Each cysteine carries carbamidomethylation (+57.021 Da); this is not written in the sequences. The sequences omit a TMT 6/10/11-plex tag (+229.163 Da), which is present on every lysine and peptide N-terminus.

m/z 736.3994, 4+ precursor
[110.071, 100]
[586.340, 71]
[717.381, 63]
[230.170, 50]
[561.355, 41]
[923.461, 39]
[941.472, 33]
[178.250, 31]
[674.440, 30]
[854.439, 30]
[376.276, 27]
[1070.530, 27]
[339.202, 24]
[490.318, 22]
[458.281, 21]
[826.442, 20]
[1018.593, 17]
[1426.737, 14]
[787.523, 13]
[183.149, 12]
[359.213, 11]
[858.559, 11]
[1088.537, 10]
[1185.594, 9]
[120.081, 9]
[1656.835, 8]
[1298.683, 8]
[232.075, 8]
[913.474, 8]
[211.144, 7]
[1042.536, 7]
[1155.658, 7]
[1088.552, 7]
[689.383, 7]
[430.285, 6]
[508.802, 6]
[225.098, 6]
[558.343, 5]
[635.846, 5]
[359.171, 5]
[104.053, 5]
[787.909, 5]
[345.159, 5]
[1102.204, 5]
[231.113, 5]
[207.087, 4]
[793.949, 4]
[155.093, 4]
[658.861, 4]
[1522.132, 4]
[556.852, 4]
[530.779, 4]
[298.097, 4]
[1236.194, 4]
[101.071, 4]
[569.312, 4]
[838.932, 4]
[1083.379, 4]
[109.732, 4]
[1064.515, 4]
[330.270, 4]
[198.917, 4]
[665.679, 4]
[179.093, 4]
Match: EVQMHSFPLQFTLHCALLANK
Estimated confidence: 99%
Modifications: only the fixed ones; Monoisotopic mass: 2941.5712 Da; Error: -0.9 ppm; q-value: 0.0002; From protein: Leucine-rich PPR motif-containing protein, mitochondrial (LRPPRC, P42704); Residues: 399-419; Organism: Homo sapiens; Measured neutral mass: 2941.568 Da; Stretches of unproven order: F11-L13
Interpreted peaks: Q immonium = 101.071 | M immonium = 104.053 | H immonium = 110.071 | F immonium = 120.081 | internal-PL-CO = 183.149 | internal-HS-H2O = 207.087 | internal-PL = 211.144 | internal-HS = 225.098 | intact tag = 230.170 | internal-CA = 232.075 | internal-HC = 298.097 | internal-PLQ = 339.202 | internal-CAL = 345.159 | b1+ = 359.213 | y1+ = 376.276 | a2+ = 430.285 | b2+ = 458.281 | y2+ = 490.318 | a3+ = 558.343 | y3+ = 561.355 | b3-NH3+ = 569.312 | b3+ = 586.340 | y4+ = 674.440 | a4+ = 689.383 | b4+ = 717.381 | y5+ = 787.523 | a5+ = 826.442 | b5+ = 854.439 | y6+ = 858.559 | a6+ = 913.474 | b6-H2O+ = 923.461 | b6+ = 941.472 | y7+ = 1018.593 | b7-H2O+ = 1070.530 | b7+ = 1088.537 | y8+ = 1155.658 | b8+ = 1185.594 | b9+ = 1298.683 | b10+ = 1426.737 | b12-H2O+ = 1656.835

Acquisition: This sample is of Homo sapiens origin. The study measures time-resolved protein secretion of the hepatocyte cell lines HepG2 and HepaRG after acute-phase stimulation with IL1b or IL6, using short serum-free collection windows over several days. It also tests ADAM and matrix metalloprotease inhibitors, such as TAPI-0, for their effect on cell surface shedding. Samples were multiplexed with TMT labels. Sample conditions: material: secretome (cell culture supernatant). Protease: trypsin. Acquisition instrument: Q Exactive.